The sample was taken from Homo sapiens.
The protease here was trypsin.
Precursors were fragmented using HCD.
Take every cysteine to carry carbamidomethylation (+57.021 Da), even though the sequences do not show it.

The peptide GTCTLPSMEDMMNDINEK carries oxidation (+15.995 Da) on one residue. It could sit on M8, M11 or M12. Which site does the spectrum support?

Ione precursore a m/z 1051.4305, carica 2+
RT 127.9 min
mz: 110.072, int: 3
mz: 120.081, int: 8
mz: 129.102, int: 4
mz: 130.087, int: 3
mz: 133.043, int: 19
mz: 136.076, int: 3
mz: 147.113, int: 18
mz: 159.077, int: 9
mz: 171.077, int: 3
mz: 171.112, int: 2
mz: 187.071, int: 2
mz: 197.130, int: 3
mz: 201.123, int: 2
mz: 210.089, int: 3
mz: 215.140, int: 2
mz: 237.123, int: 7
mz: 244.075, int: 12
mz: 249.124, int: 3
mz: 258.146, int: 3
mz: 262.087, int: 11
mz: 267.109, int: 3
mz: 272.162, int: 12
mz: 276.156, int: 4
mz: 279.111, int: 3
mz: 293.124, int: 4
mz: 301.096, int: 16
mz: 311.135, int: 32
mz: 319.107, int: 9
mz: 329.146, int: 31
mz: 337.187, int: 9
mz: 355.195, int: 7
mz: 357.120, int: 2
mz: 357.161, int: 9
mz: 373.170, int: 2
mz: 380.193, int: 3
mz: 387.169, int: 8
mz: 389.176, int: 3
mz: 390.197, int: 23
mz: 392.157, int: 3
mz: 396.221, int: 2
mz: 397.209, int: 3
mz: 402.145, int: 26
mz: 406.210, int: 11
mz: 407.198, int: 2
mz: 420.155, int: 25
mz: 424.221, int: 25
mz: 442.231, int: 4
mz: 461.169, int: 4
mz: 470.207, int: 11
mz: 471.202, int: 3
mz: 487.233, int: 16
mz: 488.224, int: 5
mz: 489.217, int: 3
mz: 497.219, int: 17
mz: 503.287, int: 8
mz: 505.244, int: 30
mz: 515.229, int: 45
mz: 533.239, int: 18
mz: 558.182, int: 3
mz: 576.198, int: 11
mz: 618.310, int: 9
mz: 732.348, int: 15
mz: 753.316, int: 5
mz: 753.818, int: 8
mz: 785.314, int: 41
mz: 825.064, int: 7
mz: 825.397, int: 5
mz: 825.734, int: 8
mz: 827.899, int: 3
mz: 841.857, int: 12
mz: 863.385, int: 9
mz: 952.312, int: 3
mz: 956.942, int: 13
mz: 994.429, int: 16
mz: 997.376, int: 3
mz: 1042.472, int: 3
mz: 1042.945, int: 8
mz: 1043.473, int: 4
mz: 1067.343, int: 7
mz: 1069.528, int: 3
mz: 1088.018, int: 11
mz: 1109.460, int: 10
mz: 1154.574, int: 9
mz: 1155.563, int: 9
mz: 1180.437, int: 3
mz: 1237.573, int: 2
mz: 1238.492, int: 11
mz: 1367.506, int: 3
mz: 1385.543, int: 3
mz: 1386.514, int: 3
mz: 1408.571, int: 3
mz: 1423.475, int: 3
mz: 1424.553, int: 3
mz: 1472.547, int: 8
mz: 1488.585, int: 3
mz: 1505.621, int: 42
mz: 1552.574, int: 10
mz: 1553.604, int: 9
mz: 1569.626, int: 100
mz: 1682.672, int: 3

M8 carries the modification: GTCTLPSM[+15.9949]EDMMNDINEK. Fits M8, not M11: y8+ at 994.429, y9+ at 1109.460 and y10+ at 1238.492. Modification at M8 explains y8+ at 994.429, y9+ at 1109.460 and y10+ at 1238.492; modification at M12 does not.

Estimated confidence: very strong
Identified fragments: 129.102 -> y1-H2O+ | 130.087 -> y1-NH3+ | 133.043 -> imm C(cam) | 147.113 -> y1+ | 159.077 -> b2+ | 197.130 -> TL-H2O internal | 215.140 -> TL internal | 244.075 -> TC-H2O internal | 258.146 -> y2-H2O+ | 262.087 -> TC internal | 276.156 -> y2+ | 301.096 -> b3-H2O+ | 319.107 -> b3+ | 373.170 -> y3-NH3+ | 390.197 -> y3+ | 392.157 -> a4+ | 402.145 -> b4-H2O+ | 420.155 -> b4+ | 461.169 -> PSM[+15.9949]E internal | 503.287 -> y4+ | 505.244 -> a5+ | 515.229 -> b5-H2O+ | 533.239 -> b5+ | 576.198 -> PSM[+15.9949]ED internal | 618.310 -> y5+ | 732.348 -> y6+ | 753.316 -> y13-CH4SO++ | 753.818 -> y13-CH4SO++ M+1 | 785.314 -> y13++ | 841.857 -> y14++ | 863.385 -> y7+ | 994.429 -> y8+ | 1109.460 -> y9+ | 1238.492 -> y10+ | 1385.543 -> y11+ | 1408.571 -> y12-CH4SO+ | 1505.621 -> y13-CH4SO+ | 1569.626 -> y13+